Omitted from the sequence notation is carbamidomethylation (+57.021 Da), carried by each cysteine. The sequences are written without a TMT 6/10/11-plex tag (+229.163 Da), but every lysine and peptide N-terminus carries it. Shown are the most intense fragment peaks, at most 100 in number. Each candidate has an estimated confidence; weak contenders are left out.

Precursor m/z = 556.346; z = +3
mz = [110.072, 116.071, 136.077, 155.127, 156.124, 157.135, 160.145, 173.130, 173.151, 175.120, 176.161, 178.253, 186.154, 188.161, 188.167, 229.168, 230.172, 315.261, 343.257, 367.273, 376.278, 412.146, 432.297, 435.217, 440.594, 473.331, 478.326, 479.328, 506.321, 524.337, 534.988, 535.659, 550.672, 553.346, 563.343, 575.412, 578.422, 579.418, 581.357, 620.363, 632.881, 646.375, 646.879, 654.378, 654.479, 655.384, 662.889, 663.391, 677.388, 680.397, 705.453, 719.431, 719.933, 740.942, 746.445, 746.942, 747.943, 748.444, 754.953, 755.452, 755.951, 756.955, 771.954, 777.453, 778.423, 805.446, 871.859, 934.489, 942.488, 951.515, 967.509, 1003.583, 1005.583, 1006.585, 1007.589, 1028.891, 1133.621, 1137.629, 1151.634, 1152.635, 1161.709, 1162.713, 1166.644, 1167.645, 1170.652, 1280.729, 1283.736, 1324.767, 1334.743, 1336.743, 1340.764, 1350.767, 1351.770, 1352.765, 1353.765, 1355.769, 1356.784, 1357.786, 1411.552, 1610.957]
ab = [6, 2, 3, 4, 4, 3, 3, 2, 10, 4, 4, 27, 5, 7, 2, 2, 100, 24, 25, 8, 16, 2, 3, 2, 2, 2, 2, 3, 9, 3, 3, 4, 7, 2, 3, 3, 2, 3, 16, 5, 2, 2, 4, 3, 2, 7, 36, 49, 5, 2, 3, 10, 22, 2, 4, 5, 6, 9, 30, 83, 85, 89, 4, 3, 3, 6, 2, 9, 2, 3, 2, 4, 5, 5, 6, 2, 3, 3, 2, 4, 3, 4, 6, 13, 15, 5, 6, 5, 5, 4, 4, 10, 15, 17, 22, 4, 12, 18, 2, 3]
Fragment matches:
- 376.278: y1
- 367.273: y2++
- 524.337: y5++
- 1161.709: y7
- 581.357: y7++
- 1324.767: y8
- 662.889: y8++
- 343.257: b1
- 506.321: b2
- 563.343: b3
- 620.363: b4
- 677.388: b5
- 805.446: b6
- 934.489: b7
- 646.375: b8++
- 654.378: y8-NH3++
- 315.261: a1
- 478.326: a2
- 777.453: a6
- 550.672: p-NH3+++
- 136.077: imm. Y
- 230.172: intact tag
- 646.879: b8++ iso1
- 663.391: y8++ iso1
Plausible peptides: {"IYGGGQEKK": "almost certain"}
Mods: only the fixed ones
Theoretical neutral mass: 1666.0022 Da
Explained intensity: 33%
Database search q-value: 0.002
Source protein: Cysteine desulfurase IscS (iscS, B8FQR1)
Order not shown by the fragments: none

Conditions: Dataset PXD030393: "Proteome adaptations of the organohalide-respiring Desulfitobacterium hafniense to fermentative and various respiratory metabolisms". This sample is of Desulfitobacterium hafniense DCB-2 origin. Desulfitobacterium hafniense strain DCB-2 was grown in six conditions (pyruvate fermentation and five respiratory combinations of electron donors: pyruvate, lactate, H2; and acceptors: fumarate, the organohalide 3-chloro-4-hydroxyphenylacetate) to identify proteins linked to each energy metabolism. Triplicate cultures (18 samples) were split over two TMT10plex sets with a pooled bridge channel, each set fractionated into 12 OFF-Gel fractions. Sample conditions: strain: DCB-2; material: cells; extract: OFF-Gel peptide fraction; fraction: 11. The peptides come from proteins digested with trypsin. The peptide ions were fragmented by HCD; the mass spectrometer was Orbitrap Fusion Lumos.